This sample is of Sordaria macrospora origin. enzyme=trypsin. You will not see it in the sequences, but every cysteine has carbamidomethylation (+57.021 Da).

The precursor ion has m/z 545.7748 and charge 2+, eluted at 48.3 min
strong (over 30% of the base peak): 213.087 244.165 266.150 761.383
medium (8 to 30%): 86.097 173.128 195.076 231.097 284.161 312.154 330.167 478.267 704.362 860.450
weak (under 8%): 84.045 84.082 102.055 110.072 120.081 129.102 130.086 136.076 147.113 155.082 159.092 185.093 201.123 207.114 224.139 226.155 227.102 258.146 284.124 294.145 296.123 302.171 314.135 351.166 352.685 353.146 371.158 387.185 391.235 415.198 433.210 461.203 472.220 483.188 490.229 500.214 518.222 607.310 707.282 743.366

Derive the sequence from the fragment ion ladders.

Precursor m/z 545.7748 at 2+ works out to 1089.535 Da neutral mass.

y series, read from the C-terminus, beginning at water plus a proton (19.018):
y1 147.113: +128.095 = K
y2 244.165: +97.052 = P
y3 391.235: +147.070 = F
y4 478.267: +87.032 = S
y5 607.310: +129.043 = E
y6 704.362: +97.052 = P
y7 761.383: +57.021 = G
y8 860.450: +99.067 = V
The last y ion falls 230.09 short of MH+, which corresponds to perhaps E + T, or M + V (order unknown)

b-ion series, N-terminus onward, starting at 1.007 (a proton):
b2 231.097: +230.090 = perhaps E + T, or M + V (order unknown)
b3 330.167: +99.070 = V
b4 387.185: +57.018 = G

These singly charged ions give only part of the sequence: (230.090 Da)VGPESFPK.

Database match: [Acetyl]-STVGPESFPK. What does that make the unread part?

230.090: [Acetyl]-ST, 230.090 by calculation
Whole peptide: calculated 1089.534 Da, measured 1089.535.

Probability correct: 99%
Annotated peaks: 147.113 y1, 244.165 y2, 391.235 y3, 478.267 y4, 607.310 y5, 704.362 y6, 352.685 y6++, 761.383 y7, 860.450 y8, 231.097 b2, 330.167 b3, 387.185 b4, 129.102 y1-H2O, 130.086 y1-NH3, 226.155 y2-H2O, 743.366 y7-H2O, 213.087 b2-H2O, 312.154 b3-H2O, 102.055 a1, 302.171 a3, 155.082 internal GP, 173.128 internal TV-CO, 201.123 internal TV, 227.102 internal PE, 258.146 internal TVG, 284.124 internal GPE, 296.123 internal PES-H2O, 314.135 internal PES, 371.158 internal GPES, 461.203 internal PESF, 84.045 imm. E-H2O, 84.082 imm. K-NH3, 120.081 imm. F